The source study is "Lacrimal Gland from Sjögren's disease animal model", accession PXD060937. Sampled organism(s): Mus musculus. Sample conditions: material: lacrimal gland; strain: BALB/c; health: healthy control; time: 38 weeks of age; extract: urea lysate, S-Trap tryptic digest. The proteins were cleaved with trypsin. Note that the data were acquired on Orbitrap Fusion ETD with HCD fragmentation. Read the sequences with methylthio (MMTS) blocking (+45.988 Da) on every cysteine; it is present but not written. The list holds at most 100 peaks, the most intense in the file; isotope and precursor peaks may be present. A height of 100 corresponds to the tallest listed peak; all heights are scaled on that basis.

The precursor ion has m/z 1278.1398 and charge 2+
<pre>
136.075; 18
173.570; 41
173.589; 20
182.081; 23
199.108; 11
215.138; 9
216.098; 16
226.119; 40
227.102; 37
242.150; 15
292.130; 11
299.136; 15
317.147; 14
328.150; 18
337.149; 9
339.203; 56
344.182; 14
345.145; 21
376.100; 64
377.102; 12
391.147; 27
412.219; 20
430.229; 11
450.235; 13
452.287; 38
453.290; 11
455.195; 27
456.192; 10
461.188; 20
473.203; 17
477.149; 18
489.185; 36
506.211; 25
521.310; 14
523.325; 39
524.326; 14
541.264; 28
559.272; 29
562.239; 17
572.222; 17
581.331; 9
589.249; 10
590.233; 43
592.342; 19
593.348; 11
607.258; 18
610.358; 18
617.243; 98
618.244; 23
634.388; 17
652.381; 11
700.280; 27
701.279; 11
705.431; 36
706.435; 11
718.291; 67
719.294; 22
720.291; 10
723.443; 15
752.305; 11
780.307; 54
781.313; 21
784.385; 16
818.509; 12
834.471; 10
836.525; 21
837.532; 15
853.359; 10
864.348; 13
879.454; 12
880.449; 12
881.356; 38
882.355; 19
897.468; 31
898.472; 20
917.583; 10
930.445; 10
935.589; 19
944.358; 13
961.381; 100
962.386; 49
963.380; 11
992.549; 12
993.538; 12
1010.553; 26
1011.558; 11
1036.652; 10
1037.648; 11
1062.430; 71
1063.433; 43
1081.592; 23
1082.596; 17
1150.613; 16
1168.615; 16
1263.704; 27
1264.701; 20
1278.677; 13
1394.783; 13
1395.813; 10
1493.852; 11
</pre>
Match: SQTLEPQILASILVTPECLQYY - 0.99
Formula: C115H183N25O36S2
Calculated mass: 2554.2699 Da
Precursor error: -1.9 ppm
Matched intensity: 60%
Protein match: Secretoglobin family 2B member 24 (Scgb2b24, Q7M747)
Location: 73-94
Taxon: Mus musculus
Cleavage: one end was not made by the enzyme
Explained peaks: 136.075 -> Y immonium; 182.081 -> y1; 216.098 -> b2; 299.136 -> b3-18; 317.147 -> b3; 328.150 -> internal-TPE; 339.203 -> internal-PQI; 344.182 -> internal-TLE; 345.145 -> y2; 376.100 -> internal-PEC; 377.102 -> internal-PEC isotope; 391.147 -> internal-CLQ; 412.219 -> b4-18; 430.229 -> b4; 452.287 -> internal-PQIL; 453.290 -> internal-PQIL isotope; 455.195 -> y3-18; 473.203 -> y3; 477.149 -> internal-TPEC; 489.185 -> internal-PECL; 523.325 -> internal-PQILA; 524.326 -> internal-PQILA isotope; 541.264 -> b5-18; 559.272 -> b5; 610.358 -> internal-PQILAS; 617.243 -> internal-PECLQ; 618.244 -> internal-PECLQ isotope; 780.307 -> internal-PECLQY; 781.313 -> internal-PECLQY isotope; 784.385 -> b7; 879.454 -> b8-18; 897.468 -> b8; 898.472 -> b8 isotope; 944.358 -> y7-17; 961.381 -> y7; 962.386 -> y7 isotope; 992.549 -> b9-18; 1010.553 -> b9; 1011.558 -> b9 isotope; 1062.430 -> y8; 1063.433 -> y8 isotope; 1081.592 -> b10; 1082.596 -> b10 isotope; 1150.613 -> b11-18; 1168.615 -> b11; 1263.704 -> b12-18; 1264.701 -> b12-18 isotope; 1394.783 -> b13; 1493.852 -> b14